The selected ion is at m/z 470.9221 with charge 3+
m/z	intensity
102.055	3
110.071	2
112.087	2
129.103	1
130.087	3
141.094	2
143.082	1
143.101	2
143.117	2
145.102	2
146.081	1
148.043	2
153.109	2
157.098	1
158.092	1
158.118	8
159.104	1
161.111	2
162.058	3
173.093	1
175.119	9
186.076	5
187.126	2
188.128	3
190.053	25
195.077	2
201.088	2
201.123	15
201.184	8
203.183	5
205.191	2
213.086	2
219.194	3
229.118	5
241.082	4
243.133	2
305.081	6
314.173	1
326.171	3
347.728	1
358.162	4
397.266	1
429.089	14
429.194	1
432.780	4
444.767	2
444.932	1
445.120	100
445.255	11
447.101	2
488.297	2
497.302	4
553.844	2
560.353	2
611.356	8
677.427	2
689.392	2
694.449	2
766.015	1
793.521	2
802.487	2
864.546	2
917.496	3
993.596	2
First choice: [Acetyl]-M[Oxidation]DLEAVSK[iTRAQ8plex]R
Match probability: 0.99
Also possible: none
PTMs: acetylation on the N-terminus, oxidation on M1 and an iTRAQ 8-plex tag on K8; Formula: C52[13C]7H103N16[15N]O20S; Matched intensity: 28%; Observed mass: 1409.744 Da
Fragment annotation: 175.119 -> y1; 694.449 -> y3; 347.728 -> y3^2; 793.521 -> y4; 397.266 -> y4^2; 864.546 -> y5; 432.780 -> y5^2; 993.596 -> y6; 497.302 -> y6^2; 553.844 -> y7^2; 611.356 -> y8^2; 190.053 -> b1; 305.081 -> b2; 158.092 -> y1-NH3; 677.427 -> y3-NH3; 488.297 -> y6-H2O^2; 241.082 -> b2-CH4SO; 162.058 -> a1; 314.173 -> internal-LEA; 358.162 -> internal-DLE; 429.194 -> internal-DLEA; 102.055 -> imm. E; 112.087 -> imm. R-NH3

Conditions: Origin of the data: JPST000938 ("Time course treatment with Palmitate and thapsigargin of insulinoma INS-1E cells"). Organism: Rattus rattus. The digesting enzyme was trypsin. The instrument in this experiment was LTQ Orbitrap Velos; ions were fragmented by HCD.